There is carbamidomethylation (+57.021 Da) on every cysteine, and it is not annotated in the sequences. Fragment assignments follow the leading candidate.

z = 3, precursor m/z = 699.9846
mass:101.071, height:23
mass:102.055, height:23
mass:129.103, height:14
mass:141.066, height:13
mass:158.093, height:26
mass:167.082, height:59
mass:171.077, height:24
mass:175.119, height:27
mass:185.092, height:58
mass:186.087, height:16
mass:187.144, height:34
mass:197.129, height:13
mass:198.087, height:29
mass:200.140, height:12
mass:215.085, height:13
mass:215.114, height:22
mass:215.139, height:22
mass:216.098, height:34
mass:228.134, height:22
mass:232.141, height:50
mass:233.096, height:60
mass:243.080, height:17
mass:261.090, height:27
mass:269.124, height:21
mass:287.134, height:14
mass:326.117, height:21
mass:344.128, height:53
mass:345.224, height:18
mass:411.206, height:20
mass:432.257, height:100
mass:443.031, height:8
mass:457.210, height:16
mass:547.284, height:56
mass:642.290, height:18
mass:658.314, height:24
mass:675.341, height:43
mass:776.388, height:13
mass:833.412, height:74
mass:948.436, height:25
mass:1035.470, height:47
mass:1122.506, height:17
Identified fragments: 175.119 = y1 | 232.141 = y2 | 345.224 = y3 | 432.257 = y4 | 547.284 = y5 | 675.341 = y6 | 776.388 = y7 | 833.412 = y8 | 948.436 = y9 | 1035.470 = y10 | 1122.506 = y11 | 261.090 = b2 | 158.093 = y1-NH3 | 215.114 = y2-NH3 | 658.314 = y6-NH3 | 243.080 = b2-H2O | 344.128 = b3-H2O | 457.210 = b4-H2O | 642.290 = b6-H2O | 102.055 = a1 | 233.096 = a2 | 186.087 = int NA | 187.144 = int TL-CO | 197.129 = int TL-H2O | 198.087 = int TN-H2O | 200.140 = int LN-CO | 215.139 = int TL | 216.098 = int TN | 228.134 = int LN | 269.124 = int NAT-H2O | 287.134 = int NAT | 101.071 = imm. Q
Sequences that fit:
- EMTLNATNTSSDGTQDSIGR (high)
Mods: none
Formula: C81H136N26O37S
Calculated mass: 2096.9280 Da
Precursor error: +1.9 ppm
Intensity explained: 81%
Cleavages seen: 12 of 19
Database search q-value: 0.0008
Measured neutral mass: 2096.932 Da

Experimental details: Proteolysis: trypsin. Recorded on Q Exactive.